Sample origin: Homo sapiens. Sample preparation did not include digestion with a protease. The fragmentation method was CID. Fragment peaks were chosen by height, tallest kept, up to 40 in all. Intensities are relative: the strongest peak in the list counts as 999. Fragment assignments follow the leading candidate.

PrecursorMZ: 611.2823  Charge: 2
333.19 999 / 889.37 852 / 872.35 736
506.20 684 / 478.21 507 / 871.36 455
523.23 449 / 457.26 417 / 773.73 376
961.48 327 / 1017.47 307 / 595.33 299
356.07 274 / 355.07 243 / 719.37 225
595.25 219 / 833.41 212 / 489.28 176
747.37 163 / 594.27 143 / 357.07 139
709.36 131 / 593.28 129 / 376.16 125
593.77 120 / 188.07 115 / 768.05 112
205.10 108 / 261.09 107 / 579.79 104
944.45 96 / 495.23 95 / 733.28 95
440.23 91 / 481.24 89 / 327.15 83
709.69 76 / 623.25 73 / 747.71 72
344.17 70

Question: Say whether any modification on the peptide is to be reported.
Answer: None.

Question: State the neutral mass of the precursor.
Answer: A neutral mass of 1220.550 Da follows from (m/z − 1.00728) × 2.

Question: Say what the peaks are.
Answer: 205.10 (y_1 +W), 333.19 (y_2 +K), 489.28 (y_4 +GV), 719.37 (y_6 +TE), 833.41 (y_7 +N), 961.48 (y_8 +Q), 481.24 (y_8++), 261.09 (b_2 +ME), 733.28 (b_6), 889.37 (b_8 +GV), 1017.47 (b_9 +K), 944.45 (y_8-NH3), 871.36 (b_8-H2O), 872.35 (b_8-NH3)

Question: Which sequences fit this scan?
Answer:
1. MEQNTEGVKW: 0.99

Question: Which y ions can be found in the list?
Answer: y1, y2, y4, y6, y7 and y8.

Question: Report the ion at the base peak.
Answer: That's y_2 at m/z 333.19, in other words the last 2 residues (KW), charge 1+.

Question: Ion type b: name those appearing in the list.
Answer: b2, b6, b8 and b9.

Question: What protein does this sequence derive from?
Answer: Deoxyhypusine synthase (DHPS, P49366), residues 192 to 201.